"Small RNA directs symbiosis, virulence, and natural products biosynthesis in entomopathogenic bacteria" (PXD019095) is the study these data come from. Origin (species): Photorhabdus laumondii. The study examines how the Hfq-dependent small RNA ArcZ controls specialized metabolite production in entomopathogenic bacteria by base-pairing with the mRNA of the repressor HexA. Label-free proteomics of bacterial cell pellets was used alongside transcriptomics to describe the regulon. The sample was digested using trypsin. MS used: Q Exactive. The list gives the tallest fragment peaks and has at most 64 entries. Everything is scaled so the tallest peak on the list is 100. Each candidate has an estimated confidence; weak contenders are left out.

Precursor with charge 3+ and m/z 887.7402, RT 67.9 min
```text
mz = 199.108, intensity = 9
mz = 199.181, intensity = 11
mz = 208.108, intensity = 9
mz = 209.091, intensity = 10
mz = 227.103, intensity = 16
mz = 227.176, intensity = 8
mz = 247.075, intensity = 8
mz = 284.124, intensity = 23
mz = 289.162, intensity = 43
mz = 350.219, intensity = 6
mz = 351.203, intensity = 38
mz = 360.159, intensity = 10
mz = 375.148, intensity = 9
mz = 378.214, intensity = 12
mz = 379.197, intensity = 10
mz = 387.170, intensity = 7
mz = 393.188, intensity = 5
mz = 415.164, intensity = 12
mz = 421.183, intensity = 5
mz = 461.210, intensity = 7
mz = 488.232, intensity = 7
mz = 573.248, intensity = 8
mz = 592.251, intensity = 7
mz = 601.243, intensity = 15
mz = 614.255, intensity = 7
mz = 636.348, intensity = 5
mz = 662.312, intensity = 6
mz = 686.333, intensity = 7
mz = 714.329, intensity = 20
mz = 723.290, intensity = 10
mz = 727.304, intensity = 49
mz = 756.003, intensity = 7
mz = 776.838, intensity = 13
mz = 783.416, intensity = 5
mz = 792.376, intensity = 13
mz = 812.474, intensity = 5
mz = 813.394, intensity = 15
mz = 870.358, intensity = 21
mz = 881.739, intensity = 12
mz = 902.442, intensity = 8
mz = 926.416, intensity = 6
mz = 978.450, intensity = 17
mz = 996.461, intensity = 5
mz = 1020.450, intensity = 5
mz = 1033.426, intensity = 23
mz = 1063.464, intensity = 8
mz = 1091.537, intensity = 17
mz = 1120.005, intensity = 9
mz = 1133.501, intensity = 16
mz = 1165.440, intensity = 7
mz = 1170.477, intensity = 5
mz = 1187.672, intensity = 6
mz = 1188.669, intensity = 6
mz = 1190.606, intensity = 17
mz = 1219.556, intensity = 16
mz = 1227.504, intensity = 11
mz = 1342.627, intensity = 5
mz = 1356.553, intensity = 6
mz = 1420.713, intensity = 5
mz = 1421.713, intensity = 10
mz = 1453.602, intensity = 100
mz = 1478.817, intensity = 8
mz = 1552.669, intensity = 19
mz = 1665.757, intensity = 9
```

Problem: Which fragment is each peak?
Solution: [(289.162, "y2"), (461.210, "y4"), (592.251, "y5"), (723.290, "y6"), (870.358, "y7"), (1033.426, "y8"), (1170.477, "y9"), (1227.504, "y10"), (614.255, "y10^2+"), (1356.553, "y11"), (1453.602, "y12"), (727.304, "y12^2+"), (1552.669, "y13"), (776.838, "y13^2+"), (1665.757, "y14"), (926.416, "y15^2+"), (1020.450, "y17^2+"), (1133.501, "y19^2+"), (996.461, "b9"), (208.108, "b2-H2O"), (209.091, "b2-NH3"), (378.214, "b4-H2O"), (379.197, "b4-NH3"), (662.312, "b7-NH3"), (792.376, "b8-H2O"), (978.450, "b9-H2O"), (1091.537, "b10-H2O"), (1190.606, "b11-H2O"), (881.739, "precursor-H2O^3+"), (199.108, "PE-CO internal"), (227.103, "PE internal"), (284.124, "PEG internal"), (375.148, "GMW internal"), (415.164, "PEGM internal"), (421.183, "PEGH internal"), (488.232, "GMWI internal"), (601.243, "PEGMW internal"), (714.329, "PEGMWI internal")]

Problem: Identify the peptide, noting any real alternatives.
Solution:
  QPGLPEGMWIVPEGHYFMMGDNR, 0.99

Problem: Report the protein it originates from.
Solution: Signal peptidase I (lepB, A0A6L9JRV7), residues 256 to 278.

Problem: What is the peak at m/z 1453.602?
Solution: The m/z 1453.602 peak is y12, meaning the last 12 residues (PEGHYFMMGDNR), charge 1+.

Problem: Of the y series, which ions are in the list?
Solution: y2, y4, y5, y6, y7, y8, y9, y10, y11, y12, y13, y14, y15, y17 and y19.

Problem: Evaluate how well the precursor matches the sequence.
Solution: Error in ppm: +0.5 (calculated m/z 887.7397).